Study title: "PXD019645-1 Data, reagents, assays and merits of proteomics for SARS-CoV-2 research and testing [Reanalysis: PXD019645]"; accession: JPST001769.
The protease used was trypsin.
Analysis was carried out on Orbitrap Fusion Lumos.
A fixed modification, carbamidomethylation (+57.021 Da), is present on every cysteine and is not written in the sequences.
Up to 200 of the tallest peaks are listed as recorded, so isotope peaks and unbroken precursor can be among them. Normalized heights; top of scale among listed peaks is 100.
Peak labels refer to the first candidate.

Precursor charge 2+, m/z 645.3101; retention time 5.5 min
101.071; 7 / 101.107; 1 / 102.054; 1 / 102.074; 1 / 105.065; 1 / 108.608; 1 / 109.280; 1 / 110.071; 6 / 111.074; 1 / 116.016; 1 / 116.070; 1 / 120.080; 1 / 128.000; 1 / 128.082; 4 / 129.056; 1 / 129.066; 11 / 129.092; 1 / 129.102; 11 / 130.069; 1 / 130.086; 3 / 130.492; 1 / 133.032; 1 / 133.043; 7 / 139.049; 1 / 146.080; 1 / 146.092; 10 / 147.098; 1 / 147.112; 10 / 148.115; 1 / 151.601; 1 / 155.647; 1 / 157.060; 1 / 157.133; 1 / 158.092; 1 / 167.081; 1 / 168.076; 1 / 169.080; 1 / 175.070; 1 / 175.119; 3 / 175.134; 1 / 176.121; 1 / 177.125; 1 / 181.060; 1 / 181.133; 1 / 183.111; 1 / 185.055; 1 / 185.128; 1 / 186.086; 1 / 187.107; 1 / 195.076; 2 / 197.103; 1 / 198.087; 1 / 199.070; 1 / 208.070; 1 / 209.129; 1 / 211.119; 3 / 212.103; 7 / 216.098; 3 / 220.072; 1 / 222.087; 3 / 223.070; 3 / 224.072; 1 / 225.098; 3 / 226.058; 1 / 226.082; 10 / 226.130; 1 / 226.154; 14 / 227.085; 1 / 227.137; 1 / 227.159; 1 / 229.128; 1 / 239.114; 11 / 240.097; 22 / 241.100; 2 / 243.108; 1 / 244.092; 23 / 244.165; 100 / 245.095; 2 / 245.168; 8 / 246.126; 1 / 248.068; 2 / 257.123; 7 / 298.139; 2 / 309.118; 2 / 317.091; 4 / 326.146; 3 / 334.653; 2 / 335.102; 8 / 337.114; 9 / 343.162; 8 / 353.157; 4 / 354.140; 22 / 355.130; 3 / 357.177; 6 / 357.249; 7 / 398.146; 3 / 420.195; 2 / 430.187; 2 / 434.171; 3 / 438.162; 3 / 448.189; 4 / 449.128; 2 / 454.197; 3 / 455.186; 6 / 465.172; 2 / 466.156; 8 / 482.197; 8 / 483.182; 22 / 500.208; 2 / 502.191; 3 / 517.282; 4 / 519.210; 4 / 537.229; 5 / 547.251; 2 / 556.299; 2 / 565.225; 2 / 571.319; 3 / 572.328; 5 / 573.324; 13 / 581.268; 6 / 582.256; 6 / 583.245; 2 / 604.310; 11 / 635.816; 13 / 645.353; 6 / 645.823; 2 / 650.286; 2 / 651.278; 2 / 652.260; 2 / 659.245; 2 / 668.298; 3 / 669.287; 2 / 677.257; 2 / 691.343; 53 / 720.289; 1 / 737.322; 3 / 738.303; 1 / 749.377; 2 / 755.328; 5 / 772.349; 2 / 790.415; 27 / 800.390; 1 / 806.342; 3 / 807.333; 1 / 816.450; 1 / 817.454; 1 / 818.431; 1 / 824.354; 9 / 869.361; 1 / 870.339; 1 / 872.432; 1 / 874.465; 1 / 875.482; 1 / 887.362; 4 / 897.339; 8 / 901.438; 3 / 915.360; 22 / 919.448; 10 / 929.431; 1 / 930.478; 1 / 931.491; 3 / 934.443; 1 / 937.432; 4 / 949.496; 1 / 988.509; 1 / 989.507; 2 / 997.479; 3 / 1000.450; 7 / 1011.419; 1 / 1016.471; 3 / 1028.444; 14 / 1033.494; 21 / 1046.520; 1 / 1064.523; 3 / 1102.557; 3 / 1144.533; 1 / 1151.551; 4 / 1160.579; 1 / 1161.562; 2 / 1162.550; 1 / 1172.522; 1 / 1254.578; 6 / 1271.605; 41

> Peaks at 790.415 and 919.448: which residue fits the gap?
Peak-to-peak difference 129.033; matches glutamate (E), residue mass 129.043.

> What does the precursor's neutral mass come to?
It comes to 1288.606 Da, via (m/z − 1.00728) × 2.

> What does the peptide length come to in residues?
11 amino acid residues.

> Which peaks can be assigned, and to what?
| m/z | ion |
|---|---|
| 244.165 | y2 |
| 691.343 | y6 |
| 790.415 | y7 |
| 244.092 | internal NE |
| 354.140 | b3-NH3 |
| 240.097 | b2-NH3 |
| 915.360 | b8-H2O |
| 483.182 | b4-NH3 |
| 1033.494 | y9 |
| 226.154 | y2-H2O |
| 1028.444 | b9-H2O |
| 604.310 | y5 |
| 239.114 | b2-H2O |
| 129.102 | y1-H2O |
| 147.112 | y1 |
| 919.448 | y8 |
| 226.082 | internal NE-H2O |
| 343.162 | internal NEV |
| 482.197 | b4-H2O |
| 245.168 | y2 M+1 |
| 335.102 | internal SSC |
| 257.123 | b2 |
| 101.071 | a1 |
| 357.249 | y3 |
| 133.043 | imm C(cam) |
| 581.268 | b5-H2O |
| 582.256 | b5-NH3 |
| 755.328 | b7-H2O |
| 517.282 | y4 |
| 353.157 | b3-H2O |
| 317.091 | internal SSC-H2O |
| 901.438 | y8-H2O |
| 1016.471 | y9-NH3 |
| 216.098 | internal NE-CO |
| 130.086 | y1-NH3 |
| 668.298 | b6-H2O |
| 434.171 | internal VSSC |
| 669.287 | b6-NH3 |
| 245.095 | internal NE M+1 |
| 500.208 | b4 |
| 248.068 | internal SC |
| 241.100 | b2-NH3 M+1 |
| 1161.562 | y10 |
| 243.108 | internal QN |
| 1144.533 | y10-NH3 |
| 101.107 | imm K |
| 227.137 | y2-NH3 |
| 102.054 | imm E |
| 229.128 | a2 |
| 227.085 | internal NE-H2O M+1 |
| 187.107 | internal VS |
| 157.060 | internal SS-H2O |
| 175.070 | internal SS |
| 227.159 | y2-H2O M+1 |
| 220.072 | internal SC-CO |
| 148.115 | y1 M+1 |
| 102.074 | a1 M+1 |

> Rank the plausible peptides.
QQNEVSSCIPK (confidence 99%)

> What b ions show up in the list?
b2 and b4.

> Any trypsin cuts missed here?
It has none.

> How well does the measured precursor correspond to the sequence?
Theoretical m/z 645.3114; mass error -1.9 ppm.

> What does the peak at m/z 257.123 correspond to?
m/z 257.123 represents b2, namely the first 2 residues (QQ), charge 1+.